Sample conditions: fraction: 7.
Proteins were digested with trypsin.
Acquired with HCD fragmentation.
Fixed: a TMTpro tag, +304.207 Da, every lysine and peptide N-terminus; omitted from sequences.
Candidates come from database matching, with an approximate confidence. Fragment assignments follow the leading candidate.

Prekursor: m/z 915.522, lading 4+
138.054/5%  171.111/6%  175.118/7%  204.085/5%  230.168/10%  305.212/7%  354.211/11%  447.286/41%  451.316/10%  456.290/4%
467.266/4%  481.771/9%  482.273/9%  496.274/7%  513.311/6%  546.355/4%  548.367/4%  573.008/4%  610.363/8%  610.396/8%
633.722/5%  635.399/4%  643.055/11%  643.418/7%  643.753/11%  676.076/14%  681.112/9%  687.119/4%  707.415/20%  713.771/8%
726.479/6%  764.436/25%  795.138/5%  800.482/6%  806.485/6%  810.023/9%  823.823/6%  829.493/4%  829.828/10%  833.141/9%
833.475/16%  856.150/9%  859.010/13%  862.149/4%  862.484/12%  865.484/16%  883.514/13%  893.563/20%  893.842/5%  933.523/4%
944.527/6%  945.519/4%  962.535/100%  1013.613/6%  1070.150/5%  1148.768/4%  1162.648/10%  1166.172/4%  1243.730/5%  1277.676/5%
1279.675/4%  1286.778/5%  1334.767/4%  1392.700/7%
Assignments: 175.118 y1, 305.212 cleaved tag, 354.211 y6^2, 447.286 b3-98^2, 481.771 y9^2, 482.273 y9^2 M+1, 496.274 b3^2, 513.311 y4, 573.008 b7^3, 610.363 y5, 643.055 b9^3, 676.076 b10^3, 707.415 y6, 713.771 b11^3, 726.479 int. PPKV, 764.436 y7, 810.023 b7-98^2, 833.141 b14^3, 833.475 b14^3 M+1, 859.010 b7^2, 862.149 b15^3, 862.484 b15^3 M+1, 865.484 y8, 893.563 b3-98, 944.527 y9-18, 962.535 y9, 1013.613 b10^2, 1070.150 b11^2, 1162.648 y11, 1243.730 b15-98^2, 1277.676 y12, 1334.767 y22^2, 1392.700 y13
Candidates, best first:
- SKS(+79.97)PPKVPIVIQDDSLPTGPPPQIR (prob. 0.90)
- S(+79.97)KSPPKVPIVIQDDSLPTGPPPQIR (prob. 0.10)
The fragments leave the site open.
Modified residues: phosphorylation on S3
Theoretical neutral mass: 3658.0681 Da
Explained intensity: 70%
Cleavages seen: 16 of 24
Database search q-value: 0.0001
Measured neutral mass: 3658.059 Da
Residues whose order the peaks leave open: S1-S3, P4-V7, P8-I9, P22-I24